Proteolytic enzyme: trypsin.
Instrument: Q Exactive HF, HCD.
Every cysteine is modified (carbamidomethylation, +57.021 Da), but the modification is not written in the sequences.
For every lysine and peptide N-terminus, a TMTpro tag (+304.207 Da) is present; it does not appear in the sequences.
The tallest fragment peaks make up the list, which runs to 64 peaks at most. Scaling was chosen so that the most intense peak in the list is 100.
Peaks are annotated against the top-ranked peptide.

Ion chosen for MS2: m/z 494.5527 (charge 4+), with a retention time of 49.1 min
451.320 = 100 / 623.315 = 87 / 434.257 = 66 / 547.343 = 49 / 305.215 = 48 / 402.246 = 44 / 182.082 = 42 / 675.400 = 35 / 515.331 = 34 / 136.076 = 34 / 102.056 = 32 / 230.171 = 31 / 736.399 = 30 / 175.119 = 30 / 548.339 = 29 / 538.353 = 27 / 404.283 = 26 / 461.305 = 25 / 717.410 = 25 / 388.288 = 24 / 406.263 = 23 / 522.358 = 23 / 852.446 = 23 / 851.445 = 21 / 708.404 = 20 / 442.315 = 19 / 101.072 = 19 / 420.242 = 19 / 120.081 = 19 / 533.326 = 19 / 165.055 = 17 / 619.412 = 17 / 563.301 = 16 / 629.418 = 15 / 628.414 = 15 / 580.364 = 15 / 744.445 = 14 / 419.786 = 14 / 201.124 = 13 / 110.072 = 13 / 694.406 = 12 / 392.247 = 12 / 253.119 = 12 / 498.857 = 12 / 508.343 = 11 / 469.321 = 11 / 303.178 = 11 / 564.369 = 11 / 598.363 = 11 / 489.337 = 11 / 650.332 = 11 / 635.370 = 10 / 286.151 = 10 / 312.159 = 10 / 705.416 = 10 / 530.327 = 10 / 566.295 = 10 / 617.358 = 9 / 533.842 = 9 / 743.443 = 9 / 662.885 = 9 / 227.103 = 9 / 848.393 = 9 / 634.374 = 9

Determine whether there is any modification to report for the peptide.
Modifications to report: none.

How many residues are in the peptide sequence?
Length: 9 residues.

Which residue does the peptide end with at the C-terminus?
It is lysine (K).

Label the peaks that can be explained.
  102.056 immonium E
  305.215 cleaved tag
  406.263 a1
  434.257 b1
  442.315 y2++
  451.320 y1
  498.857 y3++
  563.301 b2
  650.332 b3
  848.393 b5-H2O

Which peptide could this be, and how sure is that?
* EESESLLKK	0.95

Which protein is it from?
Homocysteine S-methyltransferase 2 (HMT-2, Q9M1W4), residues 89 to 97; the same sequence is also encoded elsewhere (other genes: 3).

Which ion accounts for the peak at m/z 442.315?
The ion y2++ gives the peak at m/z 442.315; it corresponds to the last 2 residues (KK), charge 2+.

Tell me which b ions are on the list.
b1, b2 and b3.